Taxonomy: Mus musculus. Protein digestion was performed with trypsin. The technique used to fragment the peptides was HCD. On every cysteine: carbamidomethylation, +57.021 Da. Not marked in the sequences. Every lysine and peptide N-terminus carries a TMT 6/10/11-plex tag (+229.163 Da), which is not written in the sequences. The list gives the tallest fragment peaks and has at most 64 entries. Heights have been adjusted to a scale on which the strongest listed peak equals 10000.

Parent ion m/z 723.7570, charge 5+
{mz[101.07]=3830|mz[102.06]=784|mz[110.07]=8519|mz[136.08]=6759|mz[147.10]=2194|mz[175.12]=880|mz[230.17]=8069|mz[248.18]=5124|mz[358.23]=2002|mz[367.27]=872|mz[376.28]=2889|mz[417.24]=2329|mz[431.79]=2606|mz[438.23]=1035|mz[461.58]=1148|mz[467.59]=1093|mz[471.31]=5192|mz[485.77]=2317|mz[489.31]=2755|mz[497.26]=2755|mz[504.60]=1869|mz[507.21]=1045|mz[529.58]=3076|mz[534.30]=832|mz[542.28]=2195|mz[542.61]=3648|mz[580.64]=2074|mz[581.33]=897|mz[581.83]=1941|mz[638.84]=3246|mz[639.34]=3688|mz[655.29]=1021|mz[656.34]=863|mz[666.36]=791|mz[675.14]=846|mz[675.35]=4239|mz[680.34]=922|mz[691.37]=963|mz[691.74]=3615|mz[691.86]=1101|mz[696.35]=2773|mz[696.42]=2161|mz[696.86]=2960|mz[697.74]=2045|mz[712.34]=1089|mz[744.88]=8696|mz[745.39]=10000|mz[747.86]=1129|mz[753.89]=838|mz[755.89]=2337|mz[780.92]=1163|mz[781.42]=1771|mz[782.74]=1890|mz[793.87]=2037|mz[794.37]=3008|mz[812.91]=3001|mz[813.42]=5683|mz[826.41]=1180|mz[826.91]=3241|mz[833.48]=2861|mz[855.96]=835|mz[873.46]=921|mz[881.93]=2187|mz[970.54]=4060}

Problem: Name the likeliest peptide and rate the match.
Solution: AGIPQHHPPM[+15.9949]AQNLQYPDDS[+79.9663]DDEKK (prob. 99%)

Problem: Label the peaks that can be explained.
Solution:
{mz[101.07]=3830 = immonium Q|mz[102.06]=784 = immonium E|mz[110.07]=8519 = immonium H|mz[136.08]=6759 = immonium Y|mz[147.10]=2194 = n/a|mz[175.12]=880 = n/a|mz[230.17]=8069 = cleaved tag|mz[248.18]=5124 = n/a|mz[358.23]=2002 = b2|mz[367.27]=872 = y2²⁺|mz[376.28]=2889 = y1|mz[417.24]=2329 = b6²⁺|mz[431.79]=2606 = y3²⁺|mz[438.23]=1035 = n/a|mz[461.58]=1148 = b11³⁺|mz[467.59]=1093 = n/a|mz[471.31]=5192 = b3|mz[485.77]=2317 = b7²⁺|mz[489.31]=2755 = y4²⁺|mz[497.26]=2755 = n/a|mz[504.60]=1869 = n/a|mz[507.21]=1045 = n/a|mz[529.58]=3076 = y9³⁺|mz[534.30]=832 = b8²⁺|mz[542.28]=2195 = b13³⁺|mz[542.61]=3648 = b13³⁺ iso1|mz[580.64]=2074 = n/a|mz[581.33]=897 = y6-H3PO4²⁺|mz[581.83]=1941 = n/a|mz[638.84]=3246 = y7-H3PO4²⁺|mz[639.34]=3688 = y7-H3PO4²⁺ iso1|mz[655.29]=1021 = internal-PPM[+15.9949]AQN|mz[656.34]=863 = b10²⁺|mz[666.36]=791 = n/a|mz[675.14]=846 = n/a|mz[675.35]=4239 = n/a|mz[680.34]=922 = n/a|mz[691.37]=963 = n/a|mz[691.74]=3615 = n/a|mz[691.86]=1101 = b11²⁺|mz[696.35]=2773 = y8-H3PO4²⁺|mz[696.42]=2161 = b5|mz[696.86]=2960 = y8-H3PO4²⁺ iso1|mz[697.74]=2045 = n/a|mz[712.34]=1089 = n/a|mz[744.88]=8696 = y9-H3PO4²⁺|mz[745.39]=10000 = y9-H3PO4²⁺ iso1|mz[747.86]=1129 = n/a|mz[753.89]=838 = n/a|mz[755.89]=2337 = b12²⁺|mz[780.92]=1163 = n/a|mz[781.42]=1771 = n/a|mz[782.74]=1890 = n/a|mz[793.87]=2037 = y9²⁺|mz[794.37]=3008 = y9²⁺ iso1|mz[812.91]=3001 = b13²⁺|mz[813.42]=5683 = n/a|mz[826.41]=1180 = y10-H3PO4²⁺|mz[826.91]=3241 = n/a|mz[833.48]=2861 = b6|mz[855.96]=835 = n/a|mz[873.46]=921 = n/a|mz[881.93]=2187 = n/a|mz[970.54]=4060 = b7}

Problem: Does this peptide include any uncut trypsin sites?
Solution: Yes: after K24 (1 in all).

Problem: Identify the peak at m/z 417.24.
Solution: m/z: 417.24 | Ion: b6²⁺ | Description: the first 6 residues (AGIPQH), charge 2+

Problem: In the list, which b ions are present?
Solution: b2, b3, b5, b6, b7, b8, b10, b11, b12 and b13.